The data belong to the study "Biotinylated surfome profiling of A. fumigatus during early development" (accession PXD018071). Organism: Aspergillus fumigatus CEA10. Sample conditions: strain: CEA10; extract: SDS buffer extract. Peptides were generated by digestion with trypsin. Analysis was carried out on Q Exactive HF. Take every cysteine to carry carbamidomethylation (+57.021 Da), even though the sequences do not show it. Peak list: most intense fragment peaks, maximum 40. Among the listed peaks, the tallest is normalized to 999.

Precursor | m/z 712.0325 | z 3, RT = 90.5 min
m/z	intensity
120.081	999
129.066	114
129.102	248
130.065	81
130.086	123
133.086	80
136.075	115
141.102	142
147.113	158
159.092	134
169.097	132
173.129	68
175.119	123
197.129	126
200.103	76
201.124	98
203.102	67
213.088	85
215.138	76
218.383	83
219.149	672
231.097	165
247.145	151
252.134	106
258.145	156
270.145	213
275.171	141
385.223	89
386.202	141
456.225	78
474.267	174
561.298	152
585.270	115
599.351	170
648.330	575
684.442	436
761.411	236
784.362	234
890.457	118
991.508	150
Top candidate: FVPATWEQALTEISSAQQK
Estimated confidence: near certain
Formula: C96H148N24O31; Error: +0.7 ppm; Explained intensity: 79%; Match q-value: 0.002; Species: Aspergillus fumigatus
What each peak is:
- 120.081: immonium F
- 129.102: y1-H2O
- 130.086: y1-NH3
- 141.102: internal PA-CO
- 147.113: y1
- 159.092: immonium W
- 169.097: internal PA
- 173.129: internal IS-CO
- 197.129: internal VP
- 200.103: internal QA
- 201.124: internal IS
- 203.102: internal TE-CO
- 213.088: internal TE-H2O
- 215.138: internal LT
- 219.149: a2
- 231.097: internal TE
- 247.145: b2
- 252.134: internal PAT-H2O
- 258.145: y2-NH3
- 270.145: internal PAT
- 275.171: y2
- 386.202: y3-NH3
- 456.225: internal PATW
- 474.267: y4
- 561.298: y5
- 585.270: internal PATWE
- 648.330: y6
- 761.411: y7
- 890.457: y8
- 991.508: y9